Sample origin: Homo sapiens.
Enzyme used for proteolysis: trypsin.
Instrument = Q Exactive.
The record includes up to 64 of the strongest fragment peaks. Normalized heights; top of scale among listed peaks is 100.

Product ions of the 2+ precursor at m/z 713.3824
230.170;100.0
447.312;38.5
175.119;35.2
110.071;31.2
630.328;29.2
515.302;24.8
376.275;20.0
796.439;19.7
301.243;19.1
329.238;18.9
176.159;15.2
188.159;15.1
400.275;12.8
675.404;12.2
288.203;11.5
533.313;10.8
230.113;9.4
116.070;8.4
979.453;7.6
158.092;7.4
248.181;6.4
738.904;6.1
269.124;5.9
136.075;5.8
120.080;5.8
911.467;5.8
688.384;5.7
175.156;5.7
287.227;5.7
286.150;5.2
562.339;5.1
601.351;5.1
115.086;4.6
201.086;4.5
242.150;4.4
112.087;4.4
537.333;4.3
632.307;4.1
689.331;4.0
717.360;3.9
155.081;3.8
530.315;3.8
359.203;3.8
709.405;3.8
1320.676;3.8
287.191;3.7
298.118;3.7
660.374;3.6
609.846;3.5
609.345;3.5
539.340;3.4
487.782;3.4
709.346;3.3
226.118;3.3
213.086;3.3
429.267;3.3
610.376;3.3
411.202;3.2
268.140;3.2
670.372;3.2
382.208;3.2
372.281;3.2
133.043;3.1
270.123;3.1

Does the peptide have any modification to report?
Yes. Modification entry: a TMT 6/10/11-plex tag on the N-terminus, deamidation on N4 and a TMT 6/10/11-plex tag on K9.

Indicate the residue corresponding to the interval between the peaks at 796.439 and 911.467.
Difference 115.028, in line with asparagine (N) with deamidation (residue mass 115.027).

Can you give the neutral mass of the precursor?
From (m/z − 1.00728) × 2 we get 1424.750 Da.

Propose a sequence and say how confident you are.
[TMT6plex]-VADN[Deamidated]SFDAK[TMT6plex] (prob. 99%)

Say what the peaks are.
376.275	y1 +K[TMT6plex]
447.312	y2 +A
562.339	y3 +D
709.405	y4 +F
796.439	y5 +S
911.467	y6 +N[Deamidated]
329.238	b1 +[TMT6plex]-V
400.275	b2 +A
515.302	b3 +D
630.328	b4 +N[Deamidated]
717.360	b5 +S
979.453	b7 +FD
301.243	a1
372.281	a2
120.080	imm. F
230.170	cleaved tag